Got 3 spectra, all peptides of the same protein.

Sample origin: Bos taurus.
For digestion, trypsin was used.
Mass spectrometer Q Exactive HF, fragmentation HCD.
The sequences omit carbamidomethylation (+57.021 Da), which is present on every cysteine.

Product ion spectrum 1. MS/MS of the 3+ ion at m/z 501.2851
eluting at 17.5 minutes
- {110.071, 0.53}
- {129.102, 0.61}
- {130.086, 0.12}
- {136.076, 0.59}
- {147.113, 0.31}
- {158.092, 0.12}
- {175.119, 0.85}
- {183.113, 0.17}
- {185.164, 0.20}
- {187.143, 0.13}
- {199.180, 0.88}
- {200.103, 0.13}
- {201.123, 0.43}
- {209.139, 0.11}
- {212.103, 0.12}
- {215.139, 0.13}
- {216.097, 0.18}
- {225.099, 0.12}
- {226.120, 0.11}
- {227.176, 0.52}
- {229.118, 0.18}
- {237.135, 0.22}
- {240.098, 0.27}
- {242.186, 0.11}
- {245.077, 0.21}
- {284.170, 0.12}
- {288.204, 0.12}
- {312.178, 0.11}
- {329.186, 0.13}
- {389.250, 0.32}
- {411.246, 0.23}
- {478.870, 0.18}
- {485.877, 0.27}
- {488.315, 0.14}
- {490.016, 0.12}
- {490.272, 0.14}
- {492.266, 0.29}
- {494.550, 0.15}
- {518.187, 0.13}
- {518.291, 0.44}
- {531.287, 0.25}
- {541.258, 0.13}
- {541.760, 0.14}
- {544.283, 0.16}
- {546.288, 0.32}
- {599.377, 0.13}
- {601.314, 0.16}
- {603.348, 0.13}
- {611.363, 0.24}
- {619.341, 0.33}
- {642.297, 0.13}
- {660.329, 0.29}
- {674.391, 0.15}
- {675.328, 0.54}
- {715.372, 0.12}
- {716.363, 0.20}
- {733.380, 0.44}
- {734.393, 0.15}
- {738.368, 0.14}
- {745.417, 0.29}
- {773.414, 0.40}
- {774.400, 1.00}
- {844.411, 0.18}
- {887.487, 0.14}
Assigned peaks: 175.119 -> y(1)+ +R; 288.204 -> y(2)+ +L; 389.250 -> y(3)+ +T; 518.291 -> y(4)+ +E; 619.341 -> y(5)+ +T; 733.380 -> y(6)+ +N; 242.186 -> b(2)+ +LK; 158.092 -> y(1)-NH3+; 715.372 -> y(6)-H2O+; 716.363 -> y(6)-NH3+; 844.411 -> y(7)-NH3+
Call: LKNTLAQNTETLR (prob. 99%)
Looks chimeric with: LLVEAEQAK, 2+, precursor 500.79. Ions: 147.113 -> y(1)+; 227.176 -> b(2)+; 546.288 -> y(5)+; 675.328 -> y(6)+; 774.400 -> y(7)+; 887.487 -> y(8)+

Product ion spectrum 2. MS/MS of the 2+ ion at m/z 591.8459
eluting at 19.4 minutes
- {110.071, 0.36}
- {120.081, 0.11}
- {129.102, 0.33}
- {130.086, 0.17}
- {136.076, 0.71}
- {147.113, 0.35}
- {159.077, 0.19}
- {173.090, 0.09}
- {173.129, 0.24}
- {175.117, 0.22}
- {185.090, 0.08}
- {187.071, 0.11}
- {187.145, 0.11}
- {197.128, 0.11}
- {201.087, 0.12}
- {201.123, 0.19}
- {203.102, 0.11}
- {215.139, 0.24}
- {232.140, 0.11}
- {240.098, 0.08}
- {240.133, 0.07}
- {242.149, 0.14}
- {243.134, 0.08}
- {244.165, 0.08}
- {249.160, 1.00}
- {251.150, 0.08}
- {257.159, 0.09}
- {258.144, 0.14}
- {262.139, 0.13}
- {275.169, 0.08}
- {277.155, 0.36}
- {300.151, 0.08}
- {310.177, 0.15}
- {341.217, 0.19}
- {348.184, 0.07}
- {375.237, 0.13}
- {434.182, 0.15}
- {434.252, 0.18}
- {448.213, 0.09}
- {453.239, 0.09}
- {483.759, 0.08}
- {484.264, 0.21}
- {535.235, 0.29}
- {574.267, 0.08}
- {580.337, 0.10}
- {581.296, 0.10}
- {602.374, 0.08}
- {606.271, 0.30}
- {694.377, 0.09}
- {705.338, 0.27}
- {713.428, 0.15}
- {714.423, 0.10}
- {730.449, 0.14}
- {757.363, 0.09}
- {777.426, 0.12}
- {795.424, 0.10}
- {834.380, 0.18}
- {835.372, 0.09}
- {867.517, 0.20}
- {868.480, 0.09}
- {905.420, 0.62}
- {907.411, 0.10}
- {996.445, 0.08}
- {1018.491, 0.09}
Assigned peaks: 147.113 -> y(1)+ +K; 275.169 -> y(2)+ +Q; 602.374 -> y(5)+ +LTL; 730.449 -> y(6)+ +Q; 867.517 -> y(7)+ +H; 434.252 -> y(7)++; 203.102 -> b(2)+ +TT; 453.239 -> b(4)+ +IH; 581.296 -> b(5)+ +Q; 694.377 -> b(6)+ +L; 795.424 -> b(7)+ +T; 129.102 -> y(1)-H2O+; 130.086 -> y(1)-NH3+; 257.159 -> y(2)-H2O+; 258.144 -> y(2)-NH3+; 713.428 -> y(6)-NH3+; 185.090 -> b(2)-H2O+; 777.426 -> b(7)-H2O+; 110.071 -> imm(H)
Call: TTIHQLTLQK (prob. 99%)
Looks chimeric with: YLAEVATGDDK, 2+, precursor 591.29. Ions: 262.139 -> y(2)+; 277.155 -> b(2)+; 434.182 -> y(4)+; 535.235 -> y(5)+; 606.271 -> y(6)+; 705.338 -> y(7)+; 834.380 -> y(8)+; 1018.491 -> y(10)+

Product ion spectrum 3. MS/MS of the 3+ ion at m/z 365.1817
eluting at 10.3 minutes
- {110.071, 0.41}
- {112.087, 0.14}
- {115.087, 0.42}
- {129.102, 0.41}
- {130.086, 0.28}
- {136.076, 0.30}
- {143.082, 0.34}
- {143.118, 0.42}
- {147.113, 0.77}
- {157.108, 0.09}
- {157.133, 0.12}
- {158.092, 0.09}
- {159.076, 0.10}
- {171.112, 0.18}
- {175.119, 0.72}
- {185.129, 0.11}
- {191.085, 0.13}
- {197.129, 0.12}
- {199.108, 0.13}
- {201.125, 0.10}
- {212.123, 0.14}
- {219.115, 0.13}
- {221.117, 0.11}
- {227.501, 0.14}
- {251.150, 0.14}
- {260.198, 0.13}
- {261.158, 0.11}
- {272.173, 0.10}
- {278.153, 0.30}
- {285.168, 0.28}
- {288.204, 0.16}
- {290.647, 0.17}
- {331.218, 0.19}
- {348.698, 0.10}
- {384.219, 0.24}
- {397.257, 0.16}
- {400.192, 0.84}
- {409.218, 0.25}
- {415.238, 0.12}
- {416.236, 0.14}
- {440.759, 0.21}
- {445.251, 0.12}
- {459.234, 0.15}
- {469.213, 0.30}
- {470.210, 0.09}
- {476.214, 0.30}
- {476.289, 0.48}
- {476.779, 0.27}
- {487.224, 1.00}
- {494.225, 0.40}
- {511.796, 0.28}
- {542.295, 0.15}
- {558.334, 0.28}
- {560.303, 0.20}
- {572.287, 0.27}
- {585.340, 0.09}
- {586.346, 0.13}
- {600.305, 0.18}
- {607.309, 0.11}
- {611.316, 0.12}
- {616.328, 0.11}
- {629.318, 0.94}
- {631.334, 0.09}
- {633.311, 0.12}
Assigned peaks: 147.113 -> y(1)+ +K; 278.153 -> y(2)+ +M; 494.225 -> y(4)+ +ES; 607.309 -> y(5)+ +L; 469.213 -> y(8)++ +QDS; 285.168 -> b(2)+ +RQ; 400.192 -> b(3)+ +D; 487.224 -> b(4)+ +S; 600.305 -> b(5)+ +L; 129.102 -> y(1)-H2O+; 130.086 -> y(1)-NH3+; 476.214 -> y(4)-H2O+; 112.087 -> imm(R-NH3)
Call: RQDSLESMK (prob. 99%)

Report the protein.
Desmoplakin (DSP, E1BKT9).